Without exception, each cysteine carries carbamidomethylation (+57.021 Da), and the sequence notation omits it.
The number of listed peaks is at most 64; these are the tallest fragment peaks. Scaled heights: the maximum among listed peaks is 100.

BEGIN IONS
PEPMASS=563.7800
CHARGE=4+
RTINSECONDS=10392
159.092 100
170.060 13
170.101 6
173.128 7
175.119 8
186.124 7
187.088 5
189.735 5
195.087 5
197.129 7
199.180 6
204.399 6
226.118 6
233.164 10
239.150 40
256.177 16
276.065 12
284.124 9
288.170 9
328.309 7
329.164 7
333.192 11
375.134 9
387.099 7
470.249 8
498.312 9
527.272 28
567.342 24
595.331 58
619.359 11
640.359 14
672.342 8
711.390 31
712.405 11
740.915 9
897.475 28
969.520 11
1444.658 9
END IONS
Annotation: 333.192 is y2+ +WK; 470.249 is y3+ +H; 527.272 is y4+ +G; 640.359 is y5+ +L; 711.390 is y6+ +A; 897.475 is y7+ +W; 256.177 is b2+ +VR; 595.331 is b5+ +PQN; 239.150 is b2-NH3+; 195.087 is int GH; 226.118 is int PQ; 276.065 is int DC; 375.134 is int DCV; 159.092 is imm(W)
Suggested sequence: VRPQNWQDCVAWALGHWK isolated at M+1
Match confidence: fairly high
Formula: C103H147N31O25S
Calculated monoisotopic mass: 2250.0905 Da
Protein: Ubiquitin-like modifier-activating enzyme 7 (UBA7, P41226)
Position in protein: 661-678
Measured neutral mass: 2251.091 Da (M+1 peak)

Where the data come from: The sample was taken from Homo sapiens. Colon mucosa biopsies from ulcerative colitis patients (non-inflamed tissue) and healthy controls were profiled by label-free proteomics to study the host-microbial interacting surface. Ten patients and ten controls were sampled, and each biopsy was analysed in technical triplicate in one batch. Sample conditions: material: colon mucosa biopsy (sigmoid); clinical group: healthy control; method: nanoLC C18, Q Exactive Plus, positive DDA, label-free. Digestion: trypsin. MS/MS fragmentation: HCD.